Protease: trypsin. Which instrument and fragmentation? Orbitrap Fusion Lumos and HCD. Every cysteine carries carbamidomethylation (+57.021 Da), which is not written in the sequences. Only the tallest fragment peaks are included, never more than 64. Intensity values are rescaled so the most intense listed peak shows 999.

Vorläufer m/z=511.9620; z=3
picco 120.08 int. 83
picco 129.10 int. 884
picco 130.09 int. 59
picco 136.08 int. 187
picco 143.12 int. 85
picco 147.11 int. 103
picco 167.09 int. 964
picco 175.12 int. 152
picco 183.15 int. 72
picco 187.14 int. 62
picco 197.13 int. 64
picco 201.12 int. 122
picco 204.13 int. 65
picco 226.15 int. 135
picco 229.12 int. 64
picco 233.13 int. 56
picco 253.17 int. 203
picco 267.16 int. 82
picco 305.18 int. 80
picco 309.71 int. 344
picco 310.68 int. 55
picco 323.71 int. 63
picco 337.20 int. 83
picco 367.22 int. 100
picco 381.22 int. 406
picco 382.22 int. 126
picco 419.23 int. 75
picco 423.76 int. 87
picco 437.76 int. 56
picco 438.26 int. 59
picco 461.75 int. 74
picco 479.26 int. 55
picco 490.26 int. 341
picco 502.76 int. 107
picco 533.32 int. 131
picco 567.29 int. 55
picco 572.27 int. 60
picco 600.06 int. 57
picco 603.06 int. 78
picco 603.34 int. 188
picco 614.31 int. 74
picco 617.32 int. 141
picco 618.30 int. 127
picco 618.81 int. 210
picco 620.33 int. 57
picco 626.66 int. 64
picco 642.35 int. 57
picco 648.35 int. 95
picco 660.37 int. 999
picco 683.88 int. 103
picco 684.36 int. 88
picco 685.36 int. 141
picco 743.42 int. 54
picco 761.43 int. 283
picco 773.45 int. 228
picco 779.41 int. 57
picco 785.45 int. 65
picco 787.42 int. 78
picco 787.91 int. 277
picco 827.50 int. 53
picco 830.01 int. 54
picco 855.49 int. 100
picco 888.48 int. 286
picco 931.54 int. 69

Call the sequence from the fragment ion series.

Precursor m/z 511.9620 at 3+ works out to 1532.864 Da neutral mass.

y ladder as read from the C-terminus, with water plus a proton (19.018) as the base:
y1 147.11: +128.09 = K
y2 204.13: +57.02 = G
y3 305.18: +101.05 = T
y4 419.23: +114.05 = N
y5 490.26: +71.03 = A
y6 603.34: +113.08 = L/I
y7 660.37: +57.03 = G
y8 773.45: +113.08 = L/I
y9 888.48: +115.03 = D
Interval from the last y ion to the full peptide (MH+): 645.39 = residues left unassigned

Reading the b ions from the N-terminus, with a proton (1.007) as the start:
b? 337.20: +336.19 = residues left unassigned
b? 533.32: +196.12 = a gap that fits P + V (order open)
b? 761.43: +228.11 = a gap that fits D + L/I, or E + V, or M + P (order open)
b? 931.54: +170.11 = a gap that fits A + V, or G + L/I (order open)

Given the precursor mass, the b ion at 533.32 and the y ion at 888.48 break bonds that are 113.08 apart: L/I

What the steps support is [gap 336.19][gap 196.12]LDLGLANTGK; they leave the rest open. Mass does not tell L from I, so L stands for either.

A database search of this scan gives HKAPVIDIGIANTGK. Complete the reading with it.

HKA weighs 336.191, for the gap of 336.19.
PV weighs 196.121, for the gap of 196.12.
Its calculated mass is 1532.867 Da, and the precursor gives 1532.864.

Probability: 0.99
Peaks accounted for: 660.37 (y7) | 129.10 (y1-H2O) | 381.22 (b7++) | 490.26 (y5) | 888.48 (y9) | 761.43 (b7) | 773.45 (y8) | 603.34 (y6) | 533.32 (b5) | 147.11 (y1) | 337.20 (b3) | 267.16 (b5++) | 305.18 (y3) | 419.23 (y4) | 931.54 (b9) | 204.13 (y2) | 323.71 (b6++) | 130.09 (y1-NH3) | 438.26 (b8++ M+1) | 642.35 (y7-H2O) | 437.76 (b8++) | 743.42 (b7-H2O)